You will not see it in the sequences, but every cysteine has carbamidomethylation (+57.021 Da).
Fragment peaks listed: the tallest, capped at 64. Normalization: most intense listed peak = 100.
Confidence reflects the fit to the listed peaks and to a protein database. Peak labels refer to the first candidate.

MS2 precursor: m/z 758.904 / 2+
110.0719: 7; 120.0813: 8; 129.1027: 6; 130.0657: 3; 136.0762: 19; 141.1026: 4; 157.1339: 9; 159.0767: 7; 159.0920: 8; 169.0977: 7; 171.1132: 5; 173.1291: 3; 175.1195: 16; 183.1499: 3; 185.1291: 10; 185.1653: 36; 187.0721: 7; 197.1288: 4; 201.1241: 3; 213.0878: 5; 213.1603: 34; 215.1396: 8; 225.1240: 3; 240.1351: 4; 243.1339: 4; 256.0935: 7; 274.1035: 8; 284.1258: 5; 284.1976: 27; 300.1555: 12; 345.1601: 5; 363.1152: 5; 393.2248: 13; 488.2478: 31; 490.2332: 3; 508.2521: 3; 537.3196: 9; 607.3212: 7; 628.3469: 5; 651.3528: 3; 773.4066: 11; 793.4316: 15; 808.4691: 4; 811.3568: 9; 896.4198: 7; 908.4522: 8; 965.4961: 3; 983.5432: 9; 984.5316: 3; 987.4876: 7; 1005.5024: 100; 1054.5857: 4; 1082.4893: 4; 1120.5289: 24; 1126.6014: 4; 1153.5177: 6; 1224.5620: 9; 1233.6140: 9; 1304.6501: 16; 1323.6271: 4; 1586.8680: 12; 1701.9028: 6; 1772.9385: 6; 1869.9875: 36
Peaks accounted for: 120.0813 imm(F); 157.1339 internal-AL-CO; 171.1132 internal-VA; 175.1195 y1; 185.1291 internal-AL; 185.1653 a2; 213.0878 internal-DP; 213.1603 b2; 284.1976 b3; 300.1555 internal-ALD; 393.2248 y3; 508.2521 y4; 607.3212 y5; 908.4522 y8; 987.4876 y9-H2O; 1005.5024 y9; 1120.5289 y10; 1233.6140 y11; 1304.6501 y12
Assignment: LVALDPDSVVDFAR - very high
Chemical formula: C68H109N17O22; Matched intensity: 51%; Cleavages seen: 9 of 13; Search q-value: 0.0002; Protein match: DUF4240 domain-containing protein (SRIMR7_30055, A0ABY3Z8F1); Residues: 32-45; Observed mass: 1515.793 Da; Order not fixed by the main ion series: L1-V2, D7-V9, F12-A13

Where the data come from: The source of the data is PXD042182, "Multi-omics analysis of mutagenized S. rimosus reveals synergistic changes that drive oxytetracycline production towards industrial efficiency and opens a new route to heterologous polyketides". The sample comes from Streptomyces rimosus subsp. rimosus. Sample details: material: cells. Peptides were generated by digestion with trypsin. Note that the instrument was Q Exactive HF. The peak lists were processed by MaxQuant, which moves fragments of known charge to their 1+ m/z.